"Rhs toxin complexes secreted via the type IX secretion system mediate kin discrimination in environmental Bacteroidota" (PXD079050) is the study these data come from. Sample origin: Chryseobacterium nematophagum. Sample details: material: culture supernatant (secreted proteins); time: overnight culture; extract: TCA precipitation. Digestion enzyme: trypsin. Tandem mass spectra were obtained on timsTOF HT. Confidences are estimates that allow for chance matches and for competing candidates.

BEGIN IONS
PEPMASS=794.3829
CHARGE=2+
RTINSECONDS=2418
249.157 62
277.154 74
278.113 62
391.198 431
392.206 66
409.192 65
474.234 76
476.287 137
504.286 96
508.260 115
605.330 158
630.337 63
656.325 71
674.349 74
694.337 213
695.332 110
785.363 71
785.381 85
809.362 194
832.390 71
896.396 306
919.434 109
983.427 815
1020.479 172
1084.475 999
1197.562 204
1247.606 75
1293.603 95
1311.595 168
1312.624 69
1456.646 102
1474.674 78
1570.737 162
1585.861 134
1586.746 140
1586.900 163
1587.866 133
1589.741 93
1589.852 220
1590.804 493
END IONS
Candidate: IYNLTSSDWVM(ox)SR
Est. probability: 99%
Modified residues: oxidation on M11 | Chemical formula: C69H106N18O23S | Theoretical neutral mass: 1586.7399 Da | Error: +7.1 ppm | Explained intensity: 70% | Cleavages seen: 10 of 12 | Protein match: Carbonic anhydrase (D1631_01990, A0A3M7LFR2) | Protein positions: 207-219 | Species: Chryseobacterium nematophagum | Observed mass: 1586.751 Da | Order not fixed by the main ion series: M11-R13
Annotated peaks:
ion	m/z
a2	249.157
b2	277.154
int(YN)	278.113
b3	391.198
y3	409.192
a4	476.287
b4	504.286
y4	508.260
b5	605.330
y5-64	630.337
b6-18	674.349
y5	694.337
precursor-18(2+)	785.363
y6	809.362
y7	896.396
y8-64	919.434
y8	983.427
y9-64	1020.479
y9	1084.475
y10	1197.562
y11-64	1247.606
y11-18	1293.603
y11	1311.595
y12-18	1456.646
y12	1474.674